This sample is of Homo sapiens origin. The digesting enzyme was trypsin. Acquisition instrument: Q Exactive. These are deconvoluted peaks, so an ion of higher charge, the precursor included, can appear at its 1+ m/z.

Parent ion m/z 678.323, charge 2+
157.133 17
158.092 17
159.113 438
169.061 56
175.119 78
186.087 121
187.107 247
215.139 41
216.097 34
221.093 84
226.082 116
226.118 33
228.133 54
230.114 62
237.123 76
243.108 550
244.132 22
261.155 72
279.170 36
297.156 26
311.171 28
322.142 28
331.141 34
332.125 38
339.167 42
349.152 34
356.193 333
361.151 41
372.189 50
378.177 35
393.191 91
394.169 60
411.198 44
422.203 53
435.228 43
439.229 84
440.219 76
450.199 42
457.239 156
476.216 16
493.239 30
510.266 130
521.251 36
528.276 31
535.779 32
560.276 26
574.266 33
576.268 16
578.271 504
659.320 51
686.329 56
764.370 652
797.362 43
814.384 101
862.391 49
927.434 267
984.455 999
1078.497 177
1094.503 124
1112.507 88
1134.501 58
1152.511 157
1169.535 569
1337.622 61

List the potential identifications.
SVGQGYSVGQSMR
Estimated probability: 0.99

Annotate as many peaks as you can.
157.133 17 ?
158.092 17 y1-NH3
159.113 438 a2
169.061 56 ?
175.119 78 y1
186.087 121 int GQ
187.107 247 b2
215.139 41 ?
216.097 34 int QS
221.093 84 int GY
226.082 116 ?
226.118 33 b3-H2O
228.133 54 ?
230.114 62 ?
237.123 76 ?
243.108 550 int GQG
244.132 22 b3
261.155 72 ?
279.170 36 ?
297.156 26 ?
311.171 28 ?
322.142 28 ?
331.141 34 ?
332.125 38 ?
339.167 42 ?
349.152 34 int QGY
356.193 333 ?
361.151 41 ?
372.189 50 b4
378.177 35 ?
393.191 91 y3
394.169 60 ?
411.198 44 b5-H2O
422.203 53 ?
435.228 43 ?
439.229 84 ?
440.219 76 ?
450.199 42 ?
457.239 156 ?
476.216 16 ?
493.239 30 ?
510.266 130 ?
521.251 36 y4
528.276 31 ?
535.779 32 ?
560.276 26 ?
574.266 33 b6-H2O
576.268 16 y11-H2O++
578.271 504 y5
659.320 51 ?
686.329 56 ?
764.370 652 y7
797.362 43 ?
814.384 101 ?
862.391 49 ?
927.434 267 y8
984.455 999 y9
1078.497 177 ?
1094.503 124 y10-H2O
1112.507 88 y10
1134.501 58 ?
1152.511 157 y11-NH3
1169.535 569 y11
1337.622 61 ?

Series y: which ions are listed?
y1, y3, y4, y5, y7, y8, y9, y10 and y11.

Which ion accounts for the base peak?
You are looking at y9 at m/z 984.455, which corresponds to the last 9 residues (GYSVGQSMR), charge 1+.

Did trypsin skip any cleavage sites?
No missed cleavages.